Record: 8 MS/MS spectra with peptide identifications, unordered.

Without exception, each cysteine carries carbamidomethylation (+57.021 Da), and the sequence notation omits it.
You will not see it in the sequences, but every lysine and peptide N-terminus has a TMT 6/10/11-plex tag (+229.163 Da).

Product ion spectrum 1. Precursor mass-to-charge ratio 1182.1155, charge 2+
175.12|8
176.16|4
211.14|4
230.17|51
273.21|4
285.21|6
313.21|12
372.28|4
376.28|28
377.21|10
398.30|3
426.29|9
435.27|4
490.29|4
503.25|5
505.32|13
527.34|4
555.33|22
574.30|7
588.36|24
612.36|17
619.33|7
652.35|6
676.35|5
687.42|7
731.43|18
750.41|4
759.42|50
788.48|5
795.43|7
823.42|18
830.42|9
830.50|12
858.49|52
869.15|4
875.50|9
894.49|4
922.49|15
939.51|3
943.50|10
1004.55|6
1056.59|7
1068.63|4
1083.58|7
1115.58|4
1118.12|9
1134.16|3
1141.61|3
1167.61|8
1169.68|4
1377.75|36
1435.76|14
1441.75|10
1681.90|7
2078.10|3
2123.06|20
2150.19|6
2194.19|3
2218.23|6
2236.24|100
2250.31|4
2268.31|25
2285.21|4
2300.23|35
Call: M[Oxidation]LEGFVPIYESTVM[Oxidation]EK (confidence 90%)
Explained peaks:
230.17: cleaved tag
376.28: y1
377.21: b1
426.29: b2-CH4SO
490.29: b2
505.32: y2
555.33: b3-CH4SO
588.36: y3-CH4SO
612.36: b4-CH4SO
619.33: b3
652.35: y3
676.35: b4
687.42: y4-CH4SO
759.42: b5-CH4SO
788.48: y5-CH4SO
795.43: a5
823.42: b5
858.49: b6-CH4SO
875.50: y6-CH4SO
894.49: a6
922.49: b6
939.51: y6
1004.55: y7-CH4SO
1068.63: b8-CH4SO
1167.61: y8-CH4SO
1377.75: y10-CH4SO
1441.75: y10

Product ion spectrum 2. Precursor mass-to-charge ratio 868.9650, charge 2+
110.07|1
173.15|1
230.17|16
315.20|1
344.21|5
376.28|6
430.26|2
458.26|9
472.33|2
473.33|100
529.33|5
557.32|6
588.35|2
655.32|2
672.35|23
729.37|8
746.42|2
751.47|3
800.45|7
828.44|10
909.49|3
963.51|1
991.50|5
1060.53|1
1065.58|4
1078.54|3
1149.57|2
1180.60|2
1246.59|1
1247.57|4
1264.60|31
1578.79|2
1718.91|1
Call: NNVDGVYSADPK (confidence 99%)
Source protein: Uridylate kinase (pyrH, P65935)
Explained peaks:
230.17: cleaved tag
344.21: b1
376.28: y1
430.26: a2
458.26: b2
473.33: y2
529.33: a3
557.32: b3
588.35: y3
655.32: b4-NH3
672.35: b4
729.37: b5
746.42: y5
800.45: a6
828.44: b6
909.49: y6
963.51: a7
991.50: b7
1060.53: b8-H2O
1065.58: y8
1078.54: b8
1149.57: b9
1180.60: y9
1246.59: b10-H2O
1247.57: b10-NH3
1264.60: b10

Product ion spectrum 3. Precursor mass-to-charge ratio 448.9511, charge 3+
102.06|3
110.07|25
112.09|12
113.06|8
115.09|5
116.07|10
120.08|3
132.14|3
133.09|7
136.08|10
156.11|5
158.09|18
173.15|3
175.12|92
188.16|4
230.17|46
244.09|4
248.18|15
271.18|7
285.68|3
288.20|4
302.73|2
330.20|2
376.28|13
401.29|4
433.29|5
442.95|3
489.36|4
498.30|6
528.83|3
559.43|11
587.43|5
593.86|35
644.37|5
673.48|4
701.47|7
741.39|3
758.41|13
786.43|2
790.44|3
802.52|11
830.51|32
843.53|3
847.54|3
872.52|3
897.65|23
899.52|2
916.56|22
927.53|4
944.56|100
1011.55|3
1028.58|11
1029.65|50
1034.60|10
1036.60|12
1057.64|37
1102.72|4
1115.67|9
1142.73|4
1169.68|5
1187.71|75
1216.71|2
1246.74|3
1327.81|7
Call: KNENLLR (confidence 99%)
Source protein: Acetate kinase (ackA, Q931P6)
Explained peaks:
102.06: Imm-E
112.09: Imm-R-NH3
158.09: y1-NH3
175.12: y1
230.17: cleaved tag
244.09: internal NE
271.18: y2-NH3
288.20: y2
401.29: y3
442.95: prec-H2O+++
498.30: y4-NH3
559.43: a1
587.43: b1
644.37: y5
673.48: a2
701.47: b2
741.39: y6-NH3
758.41: y6
802.52: a3
830.51: b3
916.56: a4
927.53: b4-NH3
944.56: b4
1029.65: a5
1057.64: b5

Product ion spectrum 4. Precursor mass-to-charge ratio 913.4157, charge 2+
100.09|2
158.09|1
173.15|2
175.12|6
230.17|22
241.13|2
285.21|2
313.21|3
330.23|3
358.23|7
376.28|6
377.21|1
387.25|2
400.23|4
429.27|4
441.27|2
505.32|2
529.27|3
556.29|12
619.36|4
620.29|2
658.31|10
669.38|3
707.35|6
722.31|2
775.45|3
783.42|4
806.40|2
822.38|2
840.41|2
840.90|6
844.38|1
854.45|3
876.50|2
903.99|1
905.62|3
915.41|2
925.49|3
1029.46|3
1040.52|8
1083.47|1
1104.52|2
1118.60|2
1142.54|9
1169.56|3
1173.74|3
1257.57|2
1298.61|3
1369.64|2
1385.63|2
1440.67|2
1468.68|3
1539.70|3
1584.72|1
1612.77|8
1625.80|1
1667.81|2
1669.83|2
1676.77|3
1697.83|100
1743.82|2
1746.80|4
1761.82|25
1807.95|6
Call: M[Oxidation]QDLNAADEEAAM[Oxidation]R (confidence 90%)
Source protein: Large ribosomal subunit protein uL11 (rplK, P0A0F1)
Explained peaks:
158.09: y1-NH3
175.12: y1
230.17: cleaved tag
377.21: b1
400.23: y4-CH4SO
441.27: b2-CH4SO
529.27: y5-CH4SO
556.29: b3-CH4SO
620.29: b3
658.31: y6-CH4SO
669.38: b4-CH4SO
722.31: y6
783.42: b5-CH4SO
844.38: y8-CH4SO
854.45: b6-CH4SO
915.41: y9-CH4SO
925.49: b7-CH4SO
1029.46: y10-CH4SO
1040.52: b8-CH4SO
1104.52: b8
1142.54: y11-CH4SO
1169.56: b9-CH4SO
1257.57: y12-CH4SO
1298.61: b10-CH4SO
1369.64: b11-CH4SO
1385.63: y13-CH4SO
1440.67: b12-CH4SO

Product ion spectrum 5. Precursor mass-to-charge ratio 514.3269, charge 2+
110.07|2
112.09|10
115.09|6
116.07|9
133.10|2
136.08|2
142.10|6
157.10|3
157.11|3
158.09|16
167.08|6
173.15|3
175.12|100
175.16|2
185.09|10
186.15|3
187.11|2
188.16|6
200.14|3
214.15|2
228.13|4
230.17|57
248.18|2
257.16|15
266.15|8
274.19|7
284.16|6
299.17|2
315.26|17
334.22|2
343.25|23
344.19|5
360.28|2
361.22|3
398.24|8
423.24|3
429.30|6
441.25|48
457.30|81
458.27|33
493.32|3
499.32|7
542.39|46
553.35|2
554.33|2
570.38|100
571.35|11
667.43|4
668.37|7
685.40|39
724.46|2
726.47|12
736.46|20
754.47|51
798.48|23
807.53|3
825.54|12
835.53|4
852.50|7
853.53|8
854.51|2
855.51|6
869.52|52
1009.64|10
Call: LNIPSVR (confidence 99%)
Source protein: GTP cyclohydrolase 1 type 2 homolog (SAV1559, P67272)
Explained peaks:
112.09: Imm-R-NH3
157.10: internal PS-CO
157.11: y1-H2O
158.09: y1-NH3
167.08: internal PS-H2O
175.12: y1
185.09: internal PS
187.11: internal SV
200.14: internal NI-CO
228.13: internal NI
230.17: cleaved tag
257.16: y2-NH3
266.15: internal PSV-H2O
274.19: y2
284.16: internal PSV
315.26: a1
343.25: b1
344.19: y3-NH3
361.22: y3
429.30: a2
441.25: y4-NH3
457.30: b2
458.27: y4
542.39: a3
554.33: y5-NH3
570.38: b3
571.35: y5
667.43: b4
668.37: y6-NH3
685.40: y6
726.47: a5
736.46: b5-H2O
754.47: b5
825.54: a6
835.53: b6-H2O
853.53: b6

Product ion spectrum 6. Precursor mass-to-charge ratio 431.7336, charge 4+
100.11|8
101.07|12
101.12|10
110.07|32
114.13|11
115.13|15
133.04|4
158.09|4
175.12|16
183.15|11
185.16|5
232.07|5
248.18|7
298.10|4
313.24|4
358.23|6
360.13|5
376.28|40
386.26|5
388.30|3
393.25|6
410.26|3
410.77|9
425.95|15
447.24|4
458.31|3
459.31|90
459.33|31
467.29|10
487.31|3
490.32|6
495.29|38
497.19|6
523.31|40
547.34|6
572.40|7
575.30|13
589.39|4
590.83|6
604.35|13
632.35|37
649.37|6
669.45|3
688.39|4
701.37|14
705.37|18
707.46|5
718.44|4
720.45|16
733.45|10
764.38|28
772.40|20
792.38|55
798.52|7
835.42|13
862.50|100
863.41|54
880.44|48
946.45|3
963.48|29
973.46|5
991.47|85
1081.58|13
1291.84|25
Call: AGHHCAQPLM[Oxidation]K (confidence 99%)
Source protein: Probable cysteine desulfurase (csd, P63518)
Explained peaks:
101.07: Imm-Q
110.07: Imm-H
133.04: Imm-C(cam)
358.23: b2
360.13: internal CAQ
376.28: y1
459.31: y2-CH4SO
467.29: a3
495.29: b3
497.19: internal HCAQ
523.31: y2
572.40: y3-CH4SO
604.35: a4
632.35: b4
669.45: y4-CH4SO
733.45: y4
764.38: a5
792.38: b5
835.42: a6
863.41: b6
963.48: a7
973.46: b7-H2O
991.47: b7

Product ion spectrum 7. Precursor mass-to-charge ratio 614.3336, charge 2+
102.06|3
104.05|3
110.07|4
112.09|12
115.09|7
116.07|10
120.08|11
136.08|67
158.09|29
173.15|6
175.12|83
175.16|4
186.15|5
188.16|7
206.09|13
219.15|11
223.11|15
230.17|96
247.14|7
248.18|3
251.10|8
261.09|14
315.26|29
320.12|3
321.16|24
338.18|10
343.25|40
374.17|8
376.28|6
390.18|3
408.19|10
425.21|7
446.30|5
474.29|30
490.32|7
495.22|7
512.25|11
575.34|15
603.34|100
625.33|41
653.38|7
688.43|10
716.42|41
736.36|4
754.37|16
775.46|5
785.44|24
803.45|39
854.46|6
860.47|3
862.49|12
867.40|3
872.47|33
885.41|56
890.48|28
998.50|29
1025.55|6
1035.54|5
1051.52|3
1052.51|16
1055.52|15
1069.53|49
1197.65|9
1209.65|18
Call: LMEISSYR (confidence 99%)
Source protein: Small ribosomal subunit protein uS13 (rpsM, P66387)
Explained peaks:
102.06: Imm-E
104.05: Imm-M
112.09: Imm-R-NH3
136.08: Imm-Y
158.09: y1-NH3
175.12: y1
223.11: internal SY-CO
230.17: cleaved tag
251.10: internal SY
261.09: internal ME
315.26: a1
321.16: y2-NH3
338.18: y2
343.25: b1
374.17: internal MEI
408.19: y3-NH3
425.21: y3
446.30: a2
474.29: b2
495.22: y4-NH3
512.25: y4
575.34: a3
603.34: b3
625.33: y5
688.43: a4
716.42: b4
736.36: y6-H2O
754.37: y6
775.46: a5
785.44: b5-H2O
803.45: b5
862.49: a6
867.40: y7-H2O
872.47: b6-H2O
885.41: y7
890.48: b6
1035.54: b7-H2O

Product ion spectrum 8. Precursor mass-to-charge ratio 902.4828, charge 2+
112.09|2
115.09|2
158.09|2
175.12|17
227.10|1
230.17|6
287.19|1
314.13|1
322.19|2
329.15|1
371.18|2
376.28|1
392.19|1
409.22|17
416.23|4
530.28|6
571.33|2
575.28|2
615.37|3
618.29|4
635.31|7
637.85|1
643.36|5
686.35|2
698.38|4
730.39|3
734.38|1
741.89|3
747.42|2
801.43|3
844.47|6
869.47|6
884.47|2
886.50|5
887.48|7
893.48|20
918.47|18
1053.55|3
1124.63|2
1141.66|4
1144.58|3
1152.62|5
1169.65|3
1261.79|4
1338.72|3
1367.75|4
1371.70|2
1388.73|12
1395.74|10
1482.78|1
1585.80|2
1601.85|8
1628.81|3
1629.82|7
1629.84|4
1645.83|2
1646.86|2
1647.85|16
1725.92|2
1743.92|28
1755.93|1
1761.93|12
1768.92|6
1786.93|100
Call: GENISRPSVPESFR (confidence 99%)
Source protein: DNA-directed RNA polymerase subunit beta (rpoB, Q932F8)
Explained peaks:
112.09: Imm-R-NH3
158.09: y1-NH3
175.12: y1
227.10: internal PE
230.17: cleaved tag
287.19: b1
314.13: internal PES
322.19: y2
392.19: y3-NH3
409.22: y3
416.23: b2
530.28: b3
615.37: a4
618.29: y5-NH3
635.31: y5
637.85: y11++
643.36: b4
686.35: y12-NH3++
698.38: b11++
730.39: b5
734.38: y6
741.89: b12++
869.47: b6-NH3
886.50: b6
893.48: prec-H2O++
918.47: y8
1053.55: b8-NH3
1141.66: a9
1144.58: y10-NH3
1152.62: b9-NH3
1169.65: b9
1367.75: a11
1371.70: y12-NH3
1388.73: y12
1395.74: b11
1482.78: b12
1601.85: a13
1629.84: b13

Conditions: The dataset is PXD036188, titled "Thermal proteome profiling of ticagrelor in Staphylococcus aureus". Sample organism: Staphylococcus aureus. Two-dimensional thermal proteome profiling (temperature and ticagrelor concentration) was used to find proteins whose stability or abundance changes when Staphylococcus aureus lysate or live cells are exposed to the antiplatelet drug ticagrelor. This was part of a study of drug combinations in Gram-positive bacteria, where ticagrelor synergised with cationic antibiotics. Cells or lysate treated with ticagrelor doses, heated across a temperature range; soluble protein collected, processed by modified SP3, trypsin-digested, TMT-labelled, analysed by shotgun LC-MS/MS on a Q Exactive Orbitrap. enzyme=trypsin. Acquisition was done on Q Exactive.